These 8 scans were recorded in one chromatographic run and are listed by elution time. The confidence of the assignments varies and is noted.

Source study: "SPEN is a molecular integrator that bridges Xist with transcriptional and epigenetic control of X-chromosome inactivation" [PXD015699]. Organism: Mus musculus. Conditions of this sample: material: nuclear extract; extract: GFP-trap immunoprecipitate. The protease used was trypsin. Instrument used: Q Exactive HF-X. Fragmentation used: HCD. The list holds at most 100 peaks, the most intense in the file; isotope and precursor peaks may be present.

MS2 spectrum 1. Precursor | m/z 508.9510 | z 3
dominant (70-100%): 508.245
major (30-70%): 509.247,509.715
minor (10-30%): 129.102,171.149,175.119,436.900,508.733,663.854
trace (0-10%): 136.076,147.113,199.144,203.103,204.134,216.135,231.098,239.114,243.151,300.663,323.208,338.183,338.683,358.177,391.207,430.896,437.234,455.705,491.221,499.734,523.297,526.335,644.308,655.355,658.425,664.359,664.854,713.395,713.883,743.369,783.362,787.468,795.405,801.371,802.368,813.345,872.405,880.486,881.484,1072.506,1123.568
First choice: VVGSSSKPQEPPKGK (fairly high, 90%)
Formula: C66H113N19O22; Cleavages seen: 5 of 14
Fragment assignments:
ion	m/z
y1-H2O	129.102
y1	147.113
a2	171.149
b2	199.144
y2	204.134
PPK internal	323.208
y5	526.335
y13++	663.854
y13++ iso1	664.359
y8	880.486
y8 iso1	881.484

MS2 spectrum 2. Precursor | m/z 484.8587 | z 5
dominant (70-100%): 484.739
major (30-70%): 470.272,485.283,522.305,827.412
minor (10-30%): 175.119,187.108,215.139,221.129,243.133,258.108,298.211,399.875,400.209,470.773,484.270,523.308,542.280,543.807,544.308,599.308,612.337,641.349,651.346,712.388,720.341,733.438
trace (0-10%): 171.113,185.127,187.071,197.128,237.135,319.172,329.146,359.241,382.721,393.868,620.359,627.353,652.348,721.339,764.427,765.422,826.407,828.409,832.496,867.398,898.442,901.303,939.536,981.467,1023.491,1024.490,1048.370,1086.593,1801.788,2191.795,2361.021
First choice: RRPSLLSEFHPGSDRPQERR (low, 60%)
Fragment assignments:
ion	m/z
y1	175.119
y10+++	399.875
y10+++ iso1	400.209
b8++	470.272
b8++ iso1	470.773
b9++	543.807
b9++ iso1	544.308
y10++	599.308
b10++	612.337
b8	939.536

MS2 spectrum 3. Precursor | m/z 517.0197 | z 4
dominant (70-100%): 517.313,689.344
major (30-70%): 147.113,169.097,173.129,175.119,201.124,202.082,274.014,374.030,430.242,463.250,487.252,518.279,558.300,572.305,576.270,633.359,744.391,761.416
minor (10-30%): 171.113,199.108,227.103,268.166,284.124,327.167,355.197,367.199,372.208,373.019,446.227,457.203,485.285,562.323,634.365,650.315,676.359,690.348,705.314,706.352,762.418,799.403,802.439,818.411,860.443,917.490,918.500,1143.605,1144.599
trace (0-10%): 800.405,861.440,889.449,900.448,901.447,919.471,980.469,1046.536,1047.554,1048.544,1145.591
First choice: NSSPAVPAPTPEGVQAVNTTK (high, 99%)
Formula: C88H145N25O32; Cleavages seen: 10 of 20
Fragment assignments:
ion	m/z
y1	147.113
b2	202.082
PAV internal	268.166
PEG internal	284.124
SPAV internal	355.197
PAPT internal	367.199
y7-H2O++	372.208
y4-NH3	446.227
b5	457.203
y4	463.250
y5	562.323
y11++	572.305
y6	633.359
y6 iso1	634.365
b8-H2O	706.352
y7-NH3	744.391
y7	761.416
y7 iso1	762.418
y9	917.490
y9 iso1	918.500
y10	1046.536
y11	1143.605
y11 iso1	1144.599

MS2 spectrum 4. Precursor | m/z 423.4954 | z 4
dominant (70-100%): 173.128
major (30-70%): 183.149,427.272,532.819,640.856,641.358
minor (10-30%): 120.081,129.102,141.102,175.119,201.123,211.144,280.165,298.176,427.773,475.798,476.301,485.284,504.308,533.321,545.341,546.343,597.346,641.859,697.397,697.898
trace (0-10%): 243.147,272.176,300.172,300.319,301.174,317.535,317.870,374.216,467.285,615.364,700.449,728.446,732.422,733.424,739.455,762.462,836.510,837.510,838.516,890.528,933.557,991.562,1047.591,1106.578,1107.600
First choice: SLPLSEGGPPLRIAQR (high, 99%)
Formula: C74H127N23O22; Cleavages seen: 10 of 15
Fragment assignments:
ion	m/z
a2	173.128
y1	175.119
LP-CO internal	183.149
b2	201.123
LP internal	211.144
b3-H2O	280.165
b3	298.176
y8+++	317.535
y8+++ iso1	317.870
y3	374.216
y7++	427.272
y7++ iso1	427.773
y8-NH3++	467.285
y8++	475.798
y8++ iso1	476.301
y9++	504.308
y10++	532.819
y10++ iso1	533.321
y11++	597.346
y12++	640.856
y12++ iso1	641.358
y12++ iso2	641.859
y13++	697.397
y13++ iso1	697.898
y6-NH3	739.455
y7-NH3	836.510
y7-NH3 iso1	837.510
y7-NH3 iso2	838.516
y8-NH3	933.557

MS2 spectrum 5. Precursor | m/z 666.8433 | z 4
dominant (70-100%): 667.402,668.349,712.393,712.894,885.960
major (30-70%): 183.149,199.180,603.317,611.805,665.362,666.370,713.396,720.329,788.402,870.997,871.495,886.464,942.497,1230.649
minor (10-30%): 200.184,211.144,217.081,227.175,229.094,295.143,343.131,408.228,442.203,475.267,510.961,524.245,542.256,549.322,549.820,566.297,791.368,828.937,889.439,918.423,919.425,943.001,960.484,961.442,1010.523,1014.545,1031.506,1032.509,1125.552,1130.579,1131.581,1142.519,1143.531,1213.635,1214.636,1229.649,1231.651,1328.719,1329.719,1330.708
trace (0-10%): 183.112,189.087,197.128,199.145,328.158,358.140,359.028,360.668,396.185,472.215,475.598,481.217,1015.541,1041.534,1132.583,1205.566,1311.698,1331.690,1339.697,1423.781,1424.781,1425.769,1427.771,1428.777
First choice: RTFDEAASTYVPIAQQVEAFHKR (fairly high, 90%)
Formula: C119H182N34O36; Cleavages seen: 7 of 22
Fragment assignments:
ion	m/z
AQQ internal	328.158
b6++	360.668
b7++	396.185
y12+++	475.267
y12+++ iso1	475.598
b9-H2O++	481.217
y12++	712.393
y12++ iso1	712.894
y12++ iso2	713.396
b6	720.329
b7	791.368
b9-H2O	961.442
y8	1014.545
y8 iso1	1015.541
y20++	1130.579
b10	1142.519
b10 iso1	1143.531
y10	1213.635
y10 iso1	1214.636
y12	1423.781
y12 iso1	1424.781

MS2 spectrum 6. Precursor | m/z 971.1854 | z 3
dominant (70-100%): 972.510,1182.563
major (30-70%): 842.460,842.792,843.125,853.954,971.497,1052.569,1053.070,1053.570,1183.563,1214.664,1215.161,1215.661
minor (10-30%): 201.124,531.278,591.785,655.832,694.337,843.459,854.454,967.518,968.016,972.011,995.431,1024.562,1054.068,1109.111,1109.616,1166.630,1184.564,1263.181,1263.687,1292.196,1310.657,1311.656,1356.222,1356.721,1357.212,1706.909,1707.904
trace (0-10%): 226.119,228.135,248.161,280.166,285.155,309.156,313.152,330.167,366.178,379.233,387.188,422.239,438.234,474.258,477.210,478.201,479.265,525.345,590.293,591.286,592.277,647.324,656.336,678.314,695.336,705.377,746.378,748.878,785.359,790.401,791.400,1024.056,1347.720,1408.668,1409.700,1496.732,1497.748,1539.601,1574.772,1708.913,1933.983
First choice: SIEGPPNLGINLPLSVKPATQNSANHSR (high, 99%)
Formula: C125H207N39O41; Cleavages seen: 14 of 27
Fragment assignments:
ion	m/z
b2	201.124
NL internal	228.135
NLG internal	285.155
PPN internal	309.156
b3	330.167
GPPN internal	366.178
b4	387.188
PPNL internal	422.239
PPNLG internal	479.265
y11++	591.785
y12-NH3++	647.324
y12++	655.832
y12++ iso1	656.336
b7-NH3	678.314
y13++	705.377
y14++	748.878
y7	785.359
b8-H2O	790.401
b8-NH3	791.400
y16++	853.954
y16++ iso1	854.454
y18++	967.518
y18++ iso1	968.016
y19++	1024.056
y19++ iso1	1024.562
y20++	1052.569
y20++ iso1	1053.070
y20++ iso2	1053.570
y20++ iso3	1054.068
y21++	1109.111
y21++ iso1	1109.616
y11	1182.563
y11 iso1	1183.563
y11 iso2	1184.564
y23++	1214.664
y23++ iso1	1215.161
y23++ iso2	1215.661
y24++	1263.181
y24++ iso1	1263.687
y12	1310.657
y12 iso1	1311.656
y26-NH3++	1347.720
y26++	1356.222
y26++ iso1	1356.721
y26++ iso2	1357.212
y16	1706.909
y16 iso1	1707.904
y16 iso2	1708.913

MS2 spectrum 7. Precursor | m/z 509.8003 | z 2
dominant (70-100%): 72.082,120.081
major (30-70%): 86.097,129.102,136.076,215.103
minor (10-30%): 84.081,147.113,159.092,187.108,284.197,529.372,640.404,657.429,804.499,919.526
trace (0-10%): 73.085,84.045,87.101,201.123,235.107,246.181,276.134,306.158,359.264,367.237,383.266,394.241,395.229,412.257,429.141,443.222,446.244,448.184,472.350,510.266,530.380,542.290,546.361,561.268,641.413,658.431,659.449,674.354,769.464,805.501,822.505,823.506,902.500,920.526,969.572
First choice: VDFQGLLVK (high, 99%)
Formula: C48H79N11O13; Cleavages seen: 8 of 8
Fragment assignments:
ion	m/z
Imm-V	72.082
Imm-V iso1	73.085
Imm-Q-NH3	84.045
Imm-K-NH3	84.081
Imm-L/I	86.097
Imm-L/I iso1	87.101
Imm-F	120.081
y1-H2O	129.102
y1	147.113
a2	187.108
b2	215.103
y2	246.181
FQ internal	276.134
GLL internal	284.197
y3	359.264
GLLV internal	383.266
y7-NH3++	394.241
QGLL internal	412.257
FQGL internal	446.244
DFQG internal	448.184
y4	472.350
y5	529.372
y5 iso1	530.380
y6-NH3	640.404
y6-NH3 iso1	641.413
y6	657.429
y6 iso1	658.431
y7	804.499
y7 iso1	805.501
y8-NH3	902.500
y8	919.526
y8 iso1	920.526

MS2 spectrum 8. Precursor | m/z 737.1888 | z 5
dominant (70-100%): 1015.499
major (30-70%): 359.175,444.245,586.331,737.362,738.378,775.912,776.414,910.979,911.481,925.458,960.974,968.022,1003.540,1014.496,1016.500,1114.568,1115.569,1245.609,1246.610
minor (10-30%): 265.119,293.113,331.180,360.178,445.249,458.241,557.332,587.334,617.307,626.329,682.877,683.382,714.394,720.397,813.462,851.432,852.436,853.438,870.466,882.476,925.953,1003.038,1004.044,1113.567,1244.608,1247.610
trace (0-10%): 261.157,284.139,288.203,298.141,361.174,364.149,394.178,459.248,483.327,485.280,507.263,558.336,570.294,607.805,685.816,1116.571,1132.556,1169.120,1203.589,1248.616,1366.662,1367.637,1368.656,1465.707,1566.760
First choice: ILKQPATQSDTYSMLALGNVWLQTLHQPTRDR (fairly high, 90%)
Formula: C162H261N47O49S; Cleavages seen: 8 of 31
Fragment assignments:
ion	m/z
b4	483.327
y10++	626.329
y11++	682.877
y11++ iso1	683.382
y12++	775.912
y12++ iso1	776.414
y14++	882.476
y15++	910.979
y15++ iso1	911.481
y17++	1003.038
y17++ iso1	1003.540
y17++ iso2	1004.044
y25++	1465.707
Another precursor seems to contribute: NLMVYMYLPEAK (2+, m/z 736.37): b3 359.175, y4 444.245, b4 458.241, y5 557.332, y6 720.397, y7 851.432, y8 1014.496, y9 1113.567, y10 1244.608